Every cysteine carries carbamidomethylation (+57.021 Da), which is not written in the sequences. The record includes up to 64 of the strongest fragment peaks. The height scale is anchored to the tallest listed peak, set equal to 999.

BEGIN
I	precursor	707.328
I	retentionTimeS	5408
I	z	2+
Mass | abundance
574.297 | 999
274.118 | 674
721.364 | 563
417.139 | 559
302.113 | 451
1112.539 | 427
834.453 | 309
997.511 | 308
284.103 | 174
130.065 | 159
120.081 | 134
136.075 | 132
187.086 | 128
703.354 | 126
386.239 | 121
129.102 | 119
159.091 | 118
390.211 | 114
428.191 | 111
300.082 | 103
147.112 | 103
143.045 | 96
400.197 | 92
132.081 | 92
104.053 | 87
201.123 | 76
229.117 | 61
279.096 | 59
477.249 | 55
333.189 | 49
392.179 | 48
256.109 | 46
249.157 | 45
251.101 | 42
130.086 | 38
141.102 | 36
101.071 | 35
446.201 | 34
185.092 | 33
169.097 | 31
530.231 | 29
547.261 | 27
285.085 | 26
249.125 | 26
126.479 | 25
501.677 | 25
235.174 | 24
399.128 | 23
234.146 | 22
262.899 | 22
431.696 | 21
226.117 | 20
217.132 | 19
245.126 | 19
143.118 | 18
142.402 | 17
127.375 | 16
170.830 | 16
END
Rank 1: DWDYLFPSGWK - confident
Molecular formula: C70H88N14O18; Calculated mass: 1412.6401 Da; Backbone bonds with an ion: 9 of 10; Protein match: CBM1 domain-containing protein (SMACR_02223, A0A8S8ZSY3); Residues whose order the peaks leave open: D1-W2
Assignments: imm. F (120.08), y1-18 (129.10), y1-17 (130.09), imm. Y (136.08), y1 (147.11), imm. W (159.09), internal PS (185.09), internal FP-28 (217.13), internal FP (245.13), internal DY-28 (251.10), a2 (274.12), internal DY (279.10), b2-18 (284.10), b2 (302.11), y2 (333.19), y3 (390.21), internal DYL (392.18), b3-18 (399.13), b3 (417.14), internal PSGW (428.19), y4 (477.25), y5 (574.30), y6-18 (703.35), y6 (721.36), y7 (834.45), y8 (997.51), y9 (1112.54)

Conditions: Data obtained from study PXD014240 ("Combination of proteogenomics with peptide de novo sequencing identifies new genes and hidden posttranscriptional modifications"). This sample is of Sordaria macrospora origin. Conditions of this sample: strain: R19027 (wild type); genotype: wild type; genome: PRJNA391581; material: mycelium; time: 7 days; medium: BMM liquid medium; method: trypsin digestion, pH 8. Proteins were digested with trypsin.